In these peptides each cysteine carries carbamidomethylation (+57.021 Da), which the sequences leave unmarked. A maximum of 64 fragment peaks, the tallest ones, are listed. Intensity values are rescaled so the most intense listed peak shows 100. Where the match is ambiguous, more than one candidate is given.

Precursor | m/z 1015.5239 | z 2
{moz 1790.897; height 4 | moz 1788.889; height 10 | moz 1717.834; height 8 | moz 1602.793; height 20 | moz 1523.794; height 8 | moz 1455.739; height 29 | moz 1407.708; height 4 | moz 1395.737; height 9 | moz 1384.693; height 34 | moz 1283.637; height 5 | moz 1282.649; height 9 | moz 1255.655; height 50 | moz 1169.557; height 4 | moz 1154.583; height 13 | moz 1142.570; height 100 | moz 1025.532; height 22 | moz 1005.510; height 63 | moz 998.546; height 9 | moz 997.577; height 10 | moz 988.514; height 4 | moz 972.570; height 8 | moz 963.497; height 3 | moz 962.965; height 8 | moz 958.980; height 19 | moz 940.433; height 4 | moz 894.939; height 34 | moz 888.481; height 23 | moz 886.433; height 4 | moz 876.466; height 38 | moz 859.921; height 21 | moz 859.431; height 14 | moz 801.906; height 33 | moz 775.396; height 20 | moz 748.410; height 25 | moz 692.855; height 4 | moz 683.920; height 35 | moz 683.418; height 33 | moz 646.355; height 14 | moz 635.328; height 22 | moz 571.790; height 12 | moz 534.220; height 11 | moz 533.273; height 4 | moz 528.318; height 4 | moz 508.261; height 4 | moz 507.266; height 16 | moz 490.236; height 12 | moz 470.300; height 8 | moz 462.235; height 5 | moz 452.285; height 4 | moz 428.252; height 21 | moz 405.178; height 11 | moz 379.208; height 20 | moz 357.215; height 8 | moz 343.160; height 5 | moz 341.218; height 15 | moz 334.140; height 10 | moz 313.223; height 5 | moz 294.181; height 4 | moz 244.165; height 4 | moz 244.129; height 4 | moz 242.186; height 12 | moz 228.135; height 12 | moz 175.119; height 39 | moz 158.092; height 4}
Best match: IKADFAELHEQLQQGFR (99%)
Molecular formula: C91H140N26O27
Precursor error: -2.4 ppm
Intensity explained: 77%
Cleavages seen: 15 of 16
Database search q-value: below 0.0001
Measured neutral mass: 2029.033 Da
Residues whose order the peaks leave open: G15-F16
Labelled peaks: 158.09 [y1-NH3]; 175.12 [y1]; 242.19 [b2]; 313.22 [b3]; 334.14 [internal-ADF]; 379.21 [y3]; 405.18 [internal-ADFA]; 428.25 [b4]; 462.24 [internal-KADF]; 490.24 [y4-NH3]; 507.27 [y4]; 571.79 [y9^2]; 635.33 [y5]; 646.36 [b6]; 692.86 [y11^2]; 748.41 [y6]; 775.40 [b7]; 801.91 [y13^2]; 859.43 [y14^2]; 876.47 [y7]; 886.43 [y15-NH3^2]; 888.48 [b8]; 894.94 [y15^2]; 958.98 [y16^2]; 1005.51 [y8]; 1025.53 [b9]; 1142.57 [y9]; 1154.58 [b10]; 1255.66 [y10]; 1282.65 [b11]; 1384.69 [y11]; 1395.74 [b12]; 1455.74 [y12]; 1523.79 [b13]; 1602.79 [y13]; 1717.83 [y14]; 1788.89 [y15]

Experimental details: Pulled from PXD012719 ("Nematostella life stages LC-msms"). The analysed material came from Nematostella vectensis. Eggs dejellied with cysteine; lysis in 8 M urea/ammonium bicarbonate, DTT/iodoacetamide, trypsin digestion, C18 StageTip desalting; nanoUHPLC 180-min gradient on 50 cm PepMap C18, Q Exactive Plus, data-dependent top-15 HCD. The protease here was trypsin. The fragments were produced by HCD.